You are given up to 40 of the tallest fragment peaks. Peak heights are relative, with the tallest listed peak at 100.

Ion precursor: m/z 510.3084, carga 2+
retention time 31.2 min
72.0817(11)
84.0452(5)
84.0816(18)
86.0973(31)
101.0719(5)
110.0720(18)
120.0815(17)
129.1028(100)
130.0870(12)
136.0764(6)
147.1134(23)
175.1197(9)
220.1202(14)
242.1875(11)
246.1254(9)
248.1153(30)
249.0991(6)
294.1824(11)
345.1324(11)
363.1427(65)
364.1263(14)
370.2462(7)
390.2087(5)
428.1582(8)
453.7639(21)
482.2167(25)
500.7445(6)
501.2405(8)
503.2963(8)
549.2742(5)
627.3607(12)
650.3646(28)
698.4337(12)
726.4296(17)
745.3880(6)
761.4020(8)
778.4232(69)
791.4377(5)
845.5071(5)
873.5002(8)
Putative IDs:
  IKQFLQSR	0.99
Calculated monoisotopic mass: 1018.5924 Da | Error: +9.7 ppm | Bonds covered: 6 of 7 | Source protein: Signal transducer and activator of transcription 3 (STAT3, P40763) | Neutral mass: 1018.602 Da
Explained peaks:
y1	175.1197
y3	390.2087
y4	503.2963
y5	650.3646
y6	778.4232
y7++	453.7639
b2	242.1875
b3	370.2462
y6-NH3	761.4020
immonium Q-NH3	84.0452
immonium K-NH3	84.0816
immonium L/I	86.0973
immonium Q	101.0719
immonium F	120.0815

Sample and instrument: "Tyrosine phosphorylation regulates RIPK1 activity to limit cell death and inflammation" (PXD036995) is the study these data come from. The sample under study is from Homo sapiens. Sample details: strain: HEK293T; material: cells; genotype: overexpression of Flag-tagged human RIPK1; treatment: anti-Flag pull-down of Flag-RIPK1; extract: anti-Flag immunoprecipitate, in-gel tryptic digest. Peptides were generated by digestion with trypsin. Data were collected with HCD fragmentation on Orbitrap Fusion.